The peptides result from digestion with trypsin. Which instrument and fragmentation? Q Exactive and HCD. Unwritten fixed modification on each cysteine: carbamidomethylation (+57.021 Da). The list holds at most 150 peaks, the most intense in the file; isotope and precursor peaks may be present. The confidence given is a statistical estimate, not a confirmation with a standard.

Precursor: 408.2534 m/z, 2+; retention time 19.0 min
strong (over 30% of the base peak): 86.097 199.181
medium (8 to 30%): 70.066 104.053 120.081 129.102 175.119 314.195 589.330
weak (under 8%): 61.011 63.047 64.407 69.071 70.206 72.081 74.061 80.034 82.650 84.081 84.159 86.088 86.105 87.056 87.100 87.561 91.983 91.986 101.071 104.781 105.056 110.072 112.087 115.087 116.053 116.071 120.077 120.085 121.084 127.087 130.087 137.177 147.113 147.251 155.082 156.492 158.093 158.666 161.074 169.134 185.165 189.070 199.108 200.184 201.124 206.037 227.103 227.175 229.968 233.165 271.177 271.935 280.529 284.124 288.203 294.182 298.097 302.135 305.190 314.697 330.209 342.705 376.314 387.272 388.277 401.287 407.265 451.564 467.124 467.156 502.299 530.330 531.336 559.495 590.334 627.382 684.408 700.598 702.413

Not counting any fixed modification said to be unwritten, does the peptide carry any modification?
No, there is none to report.

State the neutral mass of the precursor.
The calculation (m/z − 1.00728) × 2 returns 814.492 Da.

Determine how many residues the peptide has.
7 residues in total.

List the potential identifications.
LISDVIR (probable)

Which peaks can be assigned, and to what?
immonium V at 72.081 | immonium L/I at 86.097 | immonium L/I isotope at 87.100 | immonium R-NH3 at 112.087 | y1-NH3 at 158.093 | y1 at 175.119 | a2 at 199.181 | a2 isotope at 200.184 | internal-IS at 201.124 | b2 at 227.175 | y2-NH3 at 271.177 | internal-SDV-H2O at 284.124 | y2 at 288.203 | internal-SDV at 302.135 | y6-H2O++ at 342.705 | y3 at 387.272 | y3 isotope at 388.277 | y4 at 502.299 | y5 at 589.330 | y5 isotope at 590.334 | y6-H2O at 684.408 | y6 at 702.413

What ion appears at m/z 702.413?
The ion y6 gives the peak at m/z 702.413; it corresponds to the last 6 residues (ISDVIR), charge 1+.

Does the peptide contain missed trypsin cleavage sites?
It has none.

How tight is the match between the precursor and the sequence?
Error in ppm: +1.2 (calculated m/z 408.2529).

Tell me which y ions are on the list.
y1, y2, y3, y4, y5 and y6.